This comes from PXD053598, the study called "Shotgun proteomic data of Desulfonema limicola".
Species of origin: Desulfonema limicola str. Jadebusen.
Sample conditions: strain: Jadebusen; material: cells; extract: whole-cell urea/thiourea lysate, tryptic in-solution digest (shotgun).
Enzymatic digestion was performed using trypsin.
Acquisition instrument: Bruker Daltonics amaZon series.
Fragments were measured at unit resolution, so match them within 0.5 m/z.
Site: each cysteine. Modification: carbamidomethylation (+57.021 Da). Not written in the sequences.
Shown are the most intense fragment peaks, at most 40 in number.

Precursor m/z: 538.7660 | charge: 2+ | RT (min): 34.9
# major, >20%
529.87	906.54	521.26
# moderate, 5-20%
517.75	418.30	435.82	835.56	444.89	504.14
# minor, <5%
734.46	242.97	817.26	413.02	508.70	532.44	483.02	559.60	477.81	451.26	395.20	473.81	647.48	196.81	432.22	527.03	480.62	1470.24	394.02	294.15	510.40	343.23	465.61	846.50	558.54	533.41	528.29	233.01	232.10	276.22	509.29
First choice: GLATSDHTFK
Posterior probability: 0.99
Other contenders: nothing close
Modifications: none
Formula: C47H73N13O16
Calculated monoisotopic mass: 1075.5298 Da
Share of listed intensity explained: 67%
Bond coverage: 8 of 9
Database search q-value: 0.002
From protein: 3-hydroxybutyryl-CoA dehydrogenase (hbd, A0A975GHS0)
Location: 156-165
Measured neutral mass: 1075.517 Da
Residues whose order the peaks leave open: F9-K10
Peaks accounted for: 294.15 -> y2; 395.20 -> y3; 532.44 -> y4; 647.48 -> y5; 734.46 -> y6; 835.56 -> y7; 418.30 -> y7++; 906.54 -> y8; 510.40 -> y9++; 343.23 -> b4; 276.22 -> y2-H2O; 444.89 -> y8-H2O++; 529.87 -> p-H2O++